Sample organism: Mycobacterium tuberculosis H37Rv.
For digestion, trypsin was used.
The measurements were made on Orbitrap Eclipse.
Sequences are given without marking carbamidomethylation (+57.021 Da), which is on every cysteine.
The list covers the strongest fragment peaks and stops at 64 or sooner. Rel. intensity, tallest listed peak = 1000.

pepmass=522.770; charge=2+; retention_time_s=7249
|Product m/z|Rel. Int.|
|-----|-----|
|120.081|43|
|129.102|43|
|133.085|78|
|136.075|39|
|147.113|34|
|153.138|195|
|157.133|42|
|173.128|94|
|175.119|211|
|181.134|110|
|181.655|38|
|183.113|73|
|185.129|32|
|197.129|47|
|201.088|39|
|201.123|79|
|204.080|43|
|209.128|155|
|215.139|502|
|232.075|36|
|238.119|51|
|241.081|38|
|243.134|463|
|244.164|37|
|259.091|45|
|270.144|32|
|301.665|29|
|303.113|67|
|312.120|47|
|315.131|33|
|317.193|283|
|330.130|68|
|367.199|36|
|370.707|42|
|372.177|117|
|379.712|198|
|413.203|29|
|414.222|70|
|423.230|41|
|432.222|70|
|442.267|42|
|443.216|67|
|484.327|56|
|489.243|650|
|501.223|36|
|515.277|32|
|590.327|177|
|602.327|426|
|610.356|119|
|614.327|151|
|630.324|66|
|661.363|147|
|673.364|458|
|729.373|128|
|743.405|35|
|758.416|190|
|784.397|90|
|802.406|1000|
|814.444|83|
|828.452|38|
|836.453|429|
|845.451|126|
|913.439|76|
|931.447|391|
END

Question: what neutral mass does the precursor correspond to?
Take the m/z, subtract 1.00728, multiply what remains by 2, and you get 1043.525 Da.

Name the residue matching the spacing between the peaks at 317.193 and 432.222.
gap=115.029; residue=aspartate (D); residue mass=115.027

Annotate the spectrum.
internal AL-CO 157.133
y1 175.119
internal AL 185.129
internal EA 201.088
a2 215.139
internal EE-H2O 241.081
b2 243.134
internal EE 259.091
y6²⁺ 301.665
internal EEA-H2O 312.120
internal GDAA 315.131
y3 317.193
internal EEA 330.130
b3 372.177
y4 432.222
b4 443.216
y5 489.243
y6 602.327
y7 673.364
y8-H2O 784.397
y8 802.406
y9-H2O 913.439
y9 931.447

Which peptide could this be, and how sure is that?
IEEALGDAAR
Assignment confidence: near certain, 99%
Other possibilities: -
Probable co-eluting peptide: CAAISVPGDR (2+), giving b2 232.075, b3 303.113, y6 630.324, y7 743.405, y8 814.444